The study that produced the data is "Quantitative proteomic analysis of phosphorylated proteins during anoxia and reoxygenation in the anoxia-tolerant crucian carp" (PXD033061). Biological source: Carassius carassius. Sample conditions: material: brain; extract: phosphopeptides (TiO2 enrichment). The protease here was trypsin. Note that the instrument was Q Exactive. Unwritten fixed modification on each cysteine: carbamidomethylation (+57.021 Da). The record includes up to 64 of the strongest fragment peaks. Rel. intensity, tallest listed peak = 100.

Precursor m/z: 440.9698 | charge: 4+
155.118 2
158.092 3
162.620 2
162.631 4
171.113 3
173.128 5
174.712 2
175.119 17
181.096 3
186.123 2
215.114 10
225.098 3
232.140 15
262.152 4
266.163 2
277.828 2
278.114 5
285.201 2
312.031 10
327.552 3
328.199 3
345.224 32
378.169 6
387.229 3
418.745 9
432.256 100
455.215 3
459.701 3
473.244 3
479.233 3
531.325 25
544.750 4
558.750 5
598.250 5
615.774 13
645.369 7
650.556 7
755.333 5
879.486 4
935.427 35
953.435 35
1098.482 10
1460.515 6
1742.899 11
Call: TKSHN[Deamidated]GEPTYNVSIGR
Estimated confidence: strong
Modifications: deamidation on N5
Formula: C74H117N23O27
Calculated mass: 1759.8489 Da
Explained intensity: 76%
Backbone bonds with an ion: 8 of 15
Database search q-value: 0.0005
Stretches of unproven order: T1-E7, P8-T9
Matched peaks:
432.256	y4
935.427	b9-18
953.435	b9
345.224	y3
531.325	y5
175.119	y1
232.140	y2
615.774	b11(2+)
215.114	y2-17
1098.482	b10-18
645.369	y6
378.169	b7(2+)
558.750	b10(2+)
278.114	internal-YN
755.333	b7
171.113	internal-IG
225.098	internal-SH
158.092	y1-17
328.199	y3-17
266.163	y5(2+)